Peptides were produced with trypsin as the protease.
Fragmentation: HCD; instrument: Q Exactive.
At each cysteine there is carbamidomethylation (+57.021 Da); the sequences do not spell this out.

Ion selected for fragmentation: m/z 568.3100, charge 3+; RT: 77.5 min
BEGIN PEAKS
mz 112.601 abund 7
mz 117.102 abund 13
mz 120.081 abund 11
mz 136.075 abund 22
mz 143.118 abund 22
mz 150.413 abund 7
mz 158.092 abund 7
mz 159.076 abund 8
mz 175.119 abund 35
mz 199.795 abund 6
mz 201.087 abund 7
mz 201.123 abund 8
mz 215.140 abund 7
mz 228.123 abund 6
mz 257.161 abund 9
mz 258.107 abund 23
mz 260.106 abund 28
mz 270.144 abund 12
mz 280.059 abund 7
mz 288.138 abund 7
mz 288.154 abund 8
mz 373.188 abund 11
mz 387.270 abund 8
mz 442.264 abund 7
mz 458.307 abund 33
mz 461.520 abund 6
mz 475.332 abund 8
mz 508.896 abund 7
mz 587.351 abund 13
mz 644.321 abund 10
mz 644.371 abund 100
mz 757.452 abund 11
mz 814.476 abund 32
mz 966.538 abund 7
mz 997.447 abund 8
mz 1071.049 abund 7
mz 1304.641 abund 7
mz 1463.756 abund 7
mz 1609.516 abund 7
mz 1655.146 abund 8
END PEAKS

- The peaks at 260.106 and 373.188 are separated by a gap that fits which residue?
  A residue mass of 113.084, that of leucine or isoleucine (L/I), matches the observed gap of 113.082.

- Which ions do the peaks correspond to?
  158.092 is y1-NH3, 159.076 is int. TG, 175.119 is y1, 201.087 is int. EA, 201.123 is int. VT, 257.161 is y2-NH3, 258.107 is int. GEA, 260.106 is b2, 373.188 is b3, 387.270 is y3, 458.307 is y4, 587.351 is y5, 644.371 is y6, 757.452 is y7, 814.476 is y8

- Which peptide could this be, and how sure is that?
  VCIVTGASTGIGEAIVR
Confidence in the match: high
Next best: none close

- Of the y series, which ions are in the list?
  y1, y3, y4, y5, y6, y7 and y8.

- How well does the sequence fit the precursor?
  From the calculated m/z, 568.3101, an error of -0.1 ppm follows.

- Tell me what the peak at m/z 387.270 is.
  The peak at m/z 387.270 is the ion y3, which here means the last 3 residues (IVR), charge 1+.

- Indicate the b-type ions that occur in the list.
  b2 and b3.